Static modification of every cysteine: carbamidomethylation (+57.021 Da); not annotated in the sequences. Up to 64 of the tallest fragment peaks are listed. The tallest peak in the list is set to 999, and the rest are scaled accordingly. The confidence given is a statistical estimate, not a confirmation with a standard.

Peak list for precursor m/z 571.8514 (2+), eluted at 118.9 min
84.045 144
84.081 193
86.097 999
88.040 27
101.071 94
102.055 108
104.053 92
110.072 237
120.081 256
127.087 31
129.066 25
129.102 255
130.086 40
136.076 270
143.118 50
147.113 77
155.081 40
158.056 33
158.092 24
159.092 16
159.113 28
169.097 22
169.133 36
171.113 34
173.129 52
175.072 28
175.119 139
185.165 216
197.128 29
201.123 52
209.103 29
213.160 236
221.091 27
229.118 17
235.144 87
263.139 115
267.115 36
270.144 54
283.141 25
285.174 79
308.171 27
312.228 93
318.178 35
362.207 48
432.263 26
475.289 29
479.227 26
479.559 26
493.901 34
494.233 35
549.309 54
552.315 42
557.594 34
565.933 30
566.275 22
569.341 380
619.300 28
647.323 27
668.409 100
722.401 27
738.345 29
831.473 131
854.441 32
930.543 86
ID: LVVYVPPSIR
Confidence in the match: very strong
Close rivals: none found
PTMs: none | Explained intensity: 56% | Bond coverage: 5 of 9 | From protein: Hemicentin-2 (HMCN2, Q8NDA2) | Taxon: Homo sapiens
Fragment annotation:
84.045 144 ?
84.081 193 ?
86.097 999 imm. L/I
88.040 27 ?
101.071 94 ?
102.055 108 ?
104.053 92 ?
110.072 237 ?
120.081 256 ?
127.087 31 ?
129.066 25 ?
129.102 255 ?
130.086 40 ?
136.076 270 imm. Y
143.118 50 ?
147.113 77 ?
155.081 40 ?
158.056 33 ?
158.092 24 y1-NH3
159.092 16 ?
159.113 28 ?
169.097 22 ?
169.133 36 VP-CO internal
171.113 34 ?
173.129 52 SI-CO internal
175.072 28 ?
175.119 139 y1
185.165 216 a2
197.128 29 VP internal
201.123 52 SI internal
209.103 29 ?
213.160 236 b2
221.091 27 ?
229.118 17 ?
235.144 87 VY-CO internal
263.139 115 VY internal
267.115 36 ?
270.144 54 ?
283.141 25 ?
285.174 79 y5++
308.171 27 ?
312.228 93 b3
318.178 35 ?
362.207 48 VVY internal
432.263 26 ?
475.289 29 b4
479.227 26 ?
479.559 26 ?
493.901 34 ?
494.233 35 ?
549.309 54 ?
552.315 42 y5-NH3
557.594 34 ?
565.933 30 ?
566.275 22 ?
569.341 380 y5
619.300 28 ?
647.323 27 ?
668.409 100 y6
722.401 27 ?
738.345 29 ?
831.473 131 y7
854.441 32 ?
930.543 86 y8

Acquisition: The sample is from Homo sapiens. The sample: material: saphenous vein tissue; clinical group: normal saphenous vein; extract: 4 M guanidine hydrochloride extract. The protease used was trypsin. Frag. method: HCD.